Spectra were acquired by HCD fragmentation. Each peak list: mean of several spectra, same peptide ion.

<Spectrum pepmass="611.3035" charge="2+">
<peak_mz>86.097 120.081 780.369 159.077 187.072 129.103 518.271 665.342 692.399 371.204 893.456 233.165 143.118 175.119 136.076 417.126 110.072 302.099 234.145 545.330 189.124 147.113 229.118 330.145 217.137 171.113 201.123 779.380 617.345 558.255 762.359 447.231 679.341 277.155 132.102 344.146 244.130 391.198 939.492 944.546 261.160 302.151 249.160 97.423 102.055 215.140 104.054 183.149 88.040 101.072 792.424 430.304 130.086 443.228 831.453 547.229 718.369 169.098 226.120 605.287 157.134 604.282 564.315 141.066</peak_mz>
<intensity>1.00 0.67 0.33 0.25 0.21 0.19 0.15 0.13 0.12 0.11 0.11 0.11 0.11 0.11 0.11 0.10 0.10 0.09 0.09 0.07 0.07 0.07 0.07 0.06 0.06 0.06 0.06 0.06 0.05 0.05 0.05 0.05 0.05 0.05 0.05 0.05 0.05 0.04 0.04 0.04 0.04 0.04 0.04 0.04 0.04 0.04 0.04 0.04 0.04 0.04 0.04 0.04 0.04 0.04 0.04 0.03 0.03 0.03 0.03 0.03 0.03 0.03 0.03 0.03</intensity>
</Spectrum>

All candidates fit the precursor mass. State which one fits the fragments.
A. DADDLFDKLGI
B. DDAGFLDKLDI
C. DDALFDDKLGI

A
Totals of matched b and y ions: 9 for A, 2 for B and 5 for C.

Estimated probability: 99%
Annotation: y1 +I 132.102; y2 +G 189.124; y4 +KL 430.304; y5 +D 545.330; y6 +F 692.399; y9++ +DDL 518.271; b2 +DA 187.072; b3 +D 302.099; b4 +D 417.126; y2-H2O 171.113; a1 88.040; a2 159.077; internal DL-CO 201.123; internal DL 229.118; internal LF-CO 233.165; internal DK 244.130; internal LF 261.160; internal DDL 344.146; internal FDK 391.198; Imm-L/I 86.097; Imm-F 120.081